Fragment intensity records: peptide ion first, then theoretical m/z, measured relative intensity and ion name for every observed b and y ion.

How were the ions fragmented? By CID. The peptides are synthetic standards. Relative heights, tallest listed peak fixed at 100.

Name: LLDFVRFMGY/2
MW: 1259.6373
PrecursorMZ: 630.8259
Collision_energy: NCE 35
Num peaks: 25
182.0812 4 y1
227.1754 15 b2
239.1026 35 y2
337.1600 1 y5²⁺
342.2024 23 b3
370.1431 8 y3
372.7238 1 b6²⁺
446.2580 2 b7²⁺
460.2284 1 y7²⁺
489.2708 10 b4
511.7782 11 b8²⁺
517.2115 16 y4
517.7418 16 y8²⁺
540.2889 19 b9²⁺
574.2839 4 y9²⁺
588.3392 18 b5
673.3126 60 y5
744.4403 26 b6
772.3810 38 y6
891.5087 19 b7
919.4495 27 y7
1022.5492 79 b8
1034.4764 100 y8
1079.5707 19 b9
1147.5604 4 y9

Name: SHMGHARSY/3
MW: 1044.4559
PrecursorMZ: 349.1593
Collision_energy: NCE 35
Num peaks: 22
182.0812 5 y1
207.0837 6 b4²⁺
213.1108 1 y3²⁺
225.0982 50 b2
248.6293 1 y4²⁺
269.1132 5 y2
275.6132 42 b5²⁺
311.1317 4 b6²⁺
317.1588 36 y5²⁺
356.1387 4 b3
389.1823 3 b7²⁺
411.1898 100 y7²⁺
413.1602 10 b4
425.2143 9 y3
432.6983 8 b8²⁺
479.7192 16 y8²⁺
496.2514 57 y4
550.2191 2 b5
621.2562 1 b6
633.3104 1 y5
690.3318 4 y6
821.3723 1 y7

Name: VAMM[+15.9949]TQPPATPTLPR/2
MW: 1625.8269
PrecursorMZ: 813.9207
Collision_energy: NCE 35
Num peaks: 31
272.1717 5 y2
302.1533 1 b3
378.2242 1 y7²⁺
385.2558 1 y3
449.1887 2 b4
475.2769 1 y9²⁺
486.3035 1 y4
539.3062 1 y10²⁺
550.2364 2 b5
583.3562 22 y5
663.3477 1 y12²⁺
678.2949 37 b6
684.4039 7 y6
728.8680 9 y13²⁺
755.4410 1 y7
764.3865 1 y14²⁺
775.3477 2 b7
852.4938 4 y8
872.4005 1 b8
943.4376 4 b9
949.5466 100 y9
1044.4852 12 b10
1077.6051 5 y10
1141.5381 1 b11
1178.6528 4 y11
1242.5857 1 b12
1325.6882 1 y12
1355.6698 8 b13
1452.7225 1 b14
1456.7286 1 y13
1527.7657 1 y14

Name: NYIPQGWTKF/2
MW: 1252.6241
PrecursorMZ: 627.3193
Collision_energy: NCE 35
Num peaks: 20
278.1135 21 b2
294.1812 4 y2
391.1976 67 b3
395.2289 7 y3
432.2242 3 y7²⁺
488.2504 2 b4
488.7662 7 y8²⁺
544.7798 10 b9²⁺
570.2979 2 y9²⁺
581.3082 1 y4
616.3090 4 b5
638.3297 3 y5
673.3304 1 b6
766.3882 1 y6
859.4097 8 b7
863.4410 100 y7
960.4574 6 b8
976.5251 26 y8
1088.5524 3 b9
1139.5884 1 y9

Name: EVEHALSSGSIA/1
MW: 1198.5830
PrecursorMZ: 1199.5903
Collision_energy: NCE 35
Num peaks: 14
495.2198 3 b4
521.2566 4 y6
566.2569 32 b5
634.3406 10 y7
679.3409 58 b6
705.3777 9 y8
766.3730 23 b7
842.4366 13 y9
853.4050 26 b8
910.4265 29 b9
971.4792 5 y10
997.4585 40 b10
1070.5476 3 y11
1110.5426 100 b11

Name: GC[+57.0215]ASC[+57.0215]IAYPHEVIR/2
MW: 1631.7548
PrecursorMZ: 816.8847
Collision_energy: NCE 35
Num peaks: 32
288.2030 2 y2
289.0965 1 b3
376.1285 1 b4
387.2714 4 y3
457.2481 1 y7²⁺
516.3140 4 y4
536.1592 2 b5
549.3087 1 y9²⁺
559.2313 1 b10²⁺
623.7526 1 b11²⁺
629.3240 7 y10²⁺
649.2432 5 b6
653.3729 5 y5
672.8401 6 y11²⁺
673.2868 6 b12²⁺
708.3586 7 y12²⁺
720.2803 8 b7
750.4257 100 y6
788.3740 3 y13²⁺
883.3437 18 b8
913.4890 41 y7
980.3964 1 b9
984.5261 40 y8
1097.6102 12 y9
1117.4553 3 b10
1246.4979 4 b11
1257.6409 4 y10
1344.6729 3 y11
1345.5664 4 b12
1415.7100 2 y12
1458.6504 13 b13
1575.7406 1 y13